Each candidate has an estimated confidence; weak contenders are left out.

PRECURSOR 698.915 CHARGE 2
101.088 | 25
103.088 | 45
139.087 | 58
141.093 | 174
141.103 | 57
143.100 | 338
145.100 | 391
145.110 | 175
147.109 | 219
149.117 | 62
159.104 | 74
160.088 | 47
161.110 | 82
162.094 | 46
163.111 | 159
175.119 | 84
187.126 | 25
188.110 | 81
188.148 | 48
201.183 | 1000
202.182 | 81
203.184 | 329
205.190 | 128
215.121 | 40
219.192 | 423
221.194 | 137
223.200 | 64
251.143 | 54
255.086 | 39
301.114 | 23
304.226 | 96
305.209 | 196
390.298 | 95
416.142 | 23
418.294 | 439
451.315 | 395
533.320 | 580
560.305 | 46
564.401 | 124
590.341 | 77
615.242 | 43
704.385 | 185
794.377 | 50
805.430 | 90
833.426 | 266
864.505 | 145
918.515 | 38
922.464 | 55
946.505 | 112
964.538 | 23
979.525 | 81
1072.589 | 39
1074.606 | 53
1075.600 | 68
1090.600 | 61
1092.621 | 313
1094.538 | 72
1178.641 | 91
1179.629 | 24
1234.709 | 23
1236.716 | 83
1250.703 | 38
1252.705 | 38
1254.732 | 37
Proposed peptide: [iTRAQ8plex]-LDGNEIK[iTRAQ8plex] (firm, 99%)
Molecular formula: C47[13C]14H105N15[15N]2O19
Share of listed intensity explained: 33%
Backbone bonds with an ion: 6 of 6
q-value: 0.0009
Measured neutral mass: 1395.815 Da
Fragment matches:
mz,ion
451.315,y1
564.401,y2
864.505,y5
979.525,y6
418.294,b1
533.320,b2
590.341,b3
704.385,b4
833.426,b5
946.505,b6
390.298,a1
805.430,a5
918.515,a6
301.114,int(GNE)
416.142,int(DGNE)
305.209,tag ion

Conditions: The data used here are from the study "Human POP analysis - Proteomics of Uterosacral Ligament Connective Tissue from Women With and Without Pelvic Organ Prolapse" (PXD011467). Organism(s): Homo sapiens. Sample conditions: material: uterosacral ligament connective tissue. Digestion: trypsin. What were the spectra measured on? Q Exactive.